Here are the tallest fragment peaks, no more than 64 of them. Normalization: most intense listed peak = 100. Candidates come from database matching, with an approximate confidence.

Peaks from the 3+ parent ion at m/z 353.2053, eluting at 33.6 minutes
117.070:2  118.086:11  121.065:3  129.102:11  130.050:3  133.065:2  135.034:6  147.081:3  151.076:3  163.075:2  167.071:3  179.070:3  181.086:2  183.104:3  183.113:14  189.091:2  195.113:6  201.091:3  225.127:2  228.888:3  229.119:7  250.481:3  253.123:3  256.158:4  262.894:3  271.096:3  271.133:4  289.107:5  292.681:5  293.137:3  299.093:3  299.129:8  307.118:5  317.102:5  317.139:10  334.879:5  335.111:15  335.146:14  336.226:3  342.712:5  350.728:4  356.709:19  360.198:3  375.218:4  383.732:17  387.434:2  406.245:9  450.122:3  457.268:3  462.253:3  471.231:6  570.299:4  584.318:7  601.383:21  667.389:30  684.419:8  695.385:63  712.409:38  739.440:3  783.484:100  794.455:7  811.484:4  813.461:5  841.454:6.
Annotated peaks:
- 118.086: y_1
- 292.681: b_5^2+
- 712.409: b_6
- 356.709: b_6^2+
- 811.484: b_7
- 406.245: b_7^2+
- 229.119: y_2-18
- 695.385: b_6-17
- 794.455: b_7-17
- 462.253: b_8-17^2+
- 684.419: a_6
- 783.484: a_7
- 471.231: int REGQ
Peptide call: KIREGQVEV
Probability: 0.98
Molecular formula: C45H80N14O15
Theoretical neutral mass: 1056.5928 Da
Mass error: +1.2 ppm
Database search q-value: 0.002
Source protein: Caveolae-associated protein 1 (CAVIN1, Q6NZI2)
Taxon: Homo sapiens
Precursor neutral mass: 1056.594 Da

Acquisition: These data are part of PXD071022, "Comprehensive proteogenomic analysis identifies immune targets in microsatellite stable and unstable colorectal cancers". Organism of origin: Homo sapiens. Recorded for this sample: material: primary tumor tissue (rectum); clinical group: rectum adenocarcinoma; extract: HLA class I peptides (W6/32 immunoprecipitation). No protease digestion was performed before the peptides were measured. Instrument: Orbitrap Ascend.